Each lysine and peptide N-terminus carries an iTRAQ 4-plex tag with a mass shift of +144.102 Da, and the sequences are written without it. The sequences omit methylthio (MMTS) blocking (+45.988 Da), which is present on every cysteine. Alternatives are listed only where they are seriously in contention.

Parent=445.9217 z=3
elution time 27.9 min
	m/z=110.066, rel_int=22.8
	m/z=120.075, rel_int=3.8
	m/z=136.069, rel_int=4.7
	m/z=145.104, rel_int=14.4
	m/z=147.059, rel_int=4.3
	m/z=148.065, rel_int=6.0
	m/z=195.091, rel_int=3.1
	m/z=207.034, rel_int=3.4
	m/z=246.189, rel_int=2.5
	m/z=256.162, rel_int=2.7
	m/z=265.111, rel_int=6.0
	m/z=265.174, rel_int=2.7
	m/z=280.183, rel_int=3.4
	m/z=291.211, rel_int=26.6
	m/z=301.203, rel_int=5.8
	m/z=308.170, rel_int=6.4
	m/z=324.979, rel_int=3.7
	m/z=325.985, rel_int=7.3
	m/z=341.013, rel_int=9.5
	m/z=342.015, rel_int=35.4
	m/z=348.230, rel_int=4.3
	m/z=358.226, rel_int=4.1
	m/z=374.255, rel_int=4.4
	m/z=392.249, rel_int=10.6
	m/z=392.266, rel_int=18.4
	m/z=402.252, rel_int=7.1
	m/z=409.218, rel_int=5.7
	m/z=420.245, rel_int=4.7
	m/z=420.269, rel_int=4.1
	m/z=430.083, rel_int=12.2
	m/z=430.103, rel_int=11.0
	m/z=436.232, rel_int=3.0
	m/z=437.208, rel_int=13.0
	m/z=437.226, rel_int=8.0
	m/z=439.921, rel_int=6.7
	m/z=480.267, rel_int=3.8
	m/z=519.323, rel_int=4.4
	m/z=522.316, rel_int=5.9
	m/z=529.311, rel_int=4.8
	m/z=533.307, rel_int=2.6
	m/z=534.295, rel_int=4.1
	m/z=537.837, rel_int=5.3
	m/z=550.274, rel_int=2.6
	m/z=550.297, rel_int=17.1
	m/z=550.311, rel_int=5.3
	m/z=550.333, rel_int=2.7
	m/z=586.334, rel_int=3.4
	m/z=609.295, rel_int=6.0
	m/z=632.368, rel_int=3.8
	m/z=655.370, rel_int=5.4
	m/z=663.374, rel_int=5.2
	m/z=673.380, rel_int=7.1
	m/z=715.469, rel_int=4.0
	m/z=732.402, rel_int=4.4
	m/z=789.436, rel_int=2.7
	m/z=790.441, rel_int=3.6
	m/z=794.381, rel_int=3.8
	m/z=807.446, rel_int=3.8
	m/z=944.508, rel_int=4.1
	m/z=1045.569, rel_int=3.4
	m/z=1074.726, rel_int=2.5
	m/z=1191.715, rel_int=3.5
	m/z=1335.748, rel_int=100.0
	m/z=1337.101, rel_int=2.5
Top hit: YELLSGHTK (almost certain, 99%)
PTMs: only the fixed ones
Chemical formula: C55[13C]6H98N14[15N]2O17
Calculated mass: 1334.7438 Da
Precursor error: -0.4 ppm
Matched intensity: 47%
Measured neutral mass: 1334.743 Da
Assigned peaks: 256.162 (y_3-H2O^2), 280.183 (a_1), 291.211 (y_1), 308.170 (b_1), 374.255 (y_2-H2O), 392.266 (y_2), 409.218 (a_2), 437.208 (b_2), 439.921 (precursor-H2O^3), 529.311 (y_3), 550.297 (b_3), 586.334 (y_4), 655.370 (y_5-H2O), 663.374 (b_4), 673.380 (y_5), 732.402 (b_5-H2O), 789.436 (b_6-H2O), 807.446 (b_6), 944.508 (b_7), 1335.748 (precursor)

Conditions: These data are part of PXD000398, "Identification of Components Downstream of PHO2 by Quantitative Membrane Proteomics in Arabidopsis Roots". The analysed material came from Arabidopsis thaliana. Peptides were produced with trypsin as the protease. Tandem mass spectra were obtained on TripleTOF 5600.